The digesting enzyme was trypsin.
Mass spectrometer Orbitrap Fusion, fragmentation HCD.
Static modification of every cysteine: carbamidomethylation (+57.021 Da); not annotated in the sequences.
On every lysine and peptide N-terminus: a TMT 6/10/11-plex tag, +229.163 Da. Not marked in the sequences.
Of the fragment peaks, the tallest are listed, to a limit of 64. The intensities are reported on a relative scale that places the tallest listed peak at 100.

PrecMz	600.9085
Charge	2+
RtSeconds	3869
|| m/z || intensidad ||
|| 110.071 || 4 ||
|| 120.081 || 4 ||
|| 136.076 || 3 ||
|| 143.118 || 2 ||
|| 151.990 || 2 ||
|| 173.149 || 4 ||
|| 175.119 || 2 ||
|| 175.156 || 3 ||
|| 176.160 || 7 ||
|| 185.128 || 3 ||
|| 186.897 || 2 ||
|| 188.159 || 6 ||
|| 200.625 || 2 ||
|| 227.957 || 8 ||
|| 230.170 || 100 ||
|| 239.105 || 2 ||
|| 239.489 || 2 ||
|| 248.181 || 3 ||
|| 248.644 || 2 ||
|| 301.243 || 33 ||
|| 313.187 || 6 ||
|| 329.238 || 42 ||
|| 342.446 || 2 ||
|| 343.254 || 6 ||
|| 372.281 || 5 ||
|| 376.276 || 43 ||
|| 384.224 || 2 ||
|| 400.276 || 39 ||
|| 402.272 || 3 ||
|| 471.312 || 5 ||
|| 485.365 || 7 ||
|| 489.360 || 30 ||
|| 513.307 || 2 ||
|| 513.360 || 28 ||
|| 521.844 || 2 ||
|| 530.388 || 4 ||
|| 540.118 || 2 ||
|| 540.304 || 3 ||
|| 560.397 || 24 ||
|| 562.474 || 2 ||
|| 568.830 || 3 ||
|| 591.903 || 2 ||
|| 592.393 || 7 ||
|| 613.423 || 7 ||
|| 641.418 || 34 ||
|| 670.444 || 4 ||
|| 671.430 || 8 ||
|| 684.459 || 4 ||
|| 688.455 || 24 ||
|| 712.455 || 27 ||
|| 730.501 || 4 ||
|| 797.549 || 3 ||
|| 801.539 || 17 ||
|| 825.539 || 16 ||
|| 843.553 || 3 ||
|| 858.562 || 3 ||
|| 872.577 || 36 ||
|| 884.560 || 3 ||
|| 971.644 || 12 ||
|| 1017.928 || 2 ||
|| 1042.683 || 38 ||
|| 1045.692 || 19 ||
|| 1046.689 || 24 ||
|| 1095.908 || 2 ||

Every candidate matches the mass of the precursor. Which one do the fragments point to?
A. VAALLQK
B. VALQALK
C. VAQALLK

Option B: VALQALK.

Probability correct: 0.98
Marked peaks: internal AL 185.128, intact tag 230.170, a1 301.243, internal ALQ 313.187, b1 329.238, a2 372.281, y1 376.276, internal ALQA 384.224, b2 400.276, a3 485.365, y2 489.360, b3 513.360, y3 560.397, p-18(2+) 591.903, p-17(2+) 592.393, a4 613.423, b4 641.418, y4-18 670.444, y4-17 671.430, a5 684.459, y4 688.455, b5 712.455, a6 797.549, y5 801.539, b6 825.539, y6 872.577